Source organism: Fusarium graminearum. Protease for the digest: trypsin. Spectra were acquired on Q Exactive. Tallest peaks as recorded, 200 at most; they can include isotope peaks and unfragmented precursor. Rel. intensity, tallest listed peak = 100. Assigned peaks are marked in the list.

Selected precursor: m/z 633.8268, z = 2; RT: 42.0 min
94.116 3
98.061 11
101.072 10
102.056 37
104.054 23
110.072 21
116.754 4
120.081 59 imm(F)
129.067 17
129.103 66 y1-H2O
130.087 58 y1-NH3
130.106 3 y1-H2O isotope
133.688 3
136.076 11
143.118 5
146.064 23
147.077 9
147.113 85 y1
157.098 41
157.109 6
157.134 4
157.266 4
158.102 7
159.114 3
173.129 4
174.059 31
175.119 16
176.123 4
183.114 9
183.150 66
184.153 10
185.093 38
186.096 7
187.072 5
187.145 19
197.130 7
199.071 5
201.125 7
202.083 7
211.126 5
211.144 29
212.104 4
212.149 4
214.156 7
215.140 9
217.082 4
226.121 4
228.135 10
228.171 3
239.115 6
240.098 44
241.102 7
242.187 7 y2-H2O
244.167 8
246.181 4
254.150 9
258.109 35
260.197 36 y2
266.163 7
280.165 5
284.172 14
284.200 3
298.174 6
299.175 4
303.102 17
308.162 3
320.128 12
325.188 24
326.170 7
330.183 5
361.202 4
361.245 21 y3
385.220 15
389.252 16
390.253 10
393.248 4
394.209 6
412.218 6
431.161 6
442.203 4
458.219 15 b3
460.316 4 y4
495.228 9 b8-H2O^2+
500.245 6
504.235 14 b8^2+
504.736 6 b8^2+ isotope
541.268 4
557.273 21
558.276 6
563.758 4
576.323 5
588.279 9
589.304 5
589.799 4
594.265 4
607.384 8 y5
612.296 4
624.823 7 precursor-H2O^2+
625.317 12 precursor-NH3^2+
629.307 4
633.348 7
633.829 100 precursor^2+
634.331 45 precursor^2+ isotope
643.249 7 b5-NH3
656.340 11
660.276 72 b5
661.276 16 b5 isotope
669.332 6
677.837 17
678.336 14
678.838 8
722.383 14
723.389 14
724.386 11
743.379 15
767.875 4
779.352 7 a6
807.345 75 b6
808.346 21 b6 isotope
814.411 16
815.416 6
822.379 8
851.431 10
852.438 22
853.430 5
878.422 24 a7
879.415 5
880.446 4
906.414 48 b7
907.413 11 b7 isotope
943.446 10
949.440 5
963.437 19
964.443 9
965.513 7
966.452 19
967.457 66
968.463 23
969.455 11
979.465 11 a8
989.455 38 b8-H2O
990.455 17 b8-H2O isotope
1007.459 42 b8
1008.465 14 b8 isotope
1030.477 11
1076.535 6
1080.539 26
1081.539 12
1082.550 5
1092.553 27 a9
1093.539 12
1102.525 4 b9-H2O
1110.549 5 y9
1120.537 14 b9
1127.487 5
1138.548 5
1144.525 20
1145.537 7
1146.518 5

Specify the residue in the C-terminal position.
Lysine, i.e. K.

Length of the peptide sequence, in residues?
Number of residues: 10.

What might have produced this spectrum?
RWDSDFVTLK
Assignment confidence: 99%
Further peaks fit a co-eluting peptide: SPLDEFADTLR [z=2] - y1 175.119, b2 185.093, b3 298.174, y3 389.252, y6 722.383, y7 851.431, y8 966.452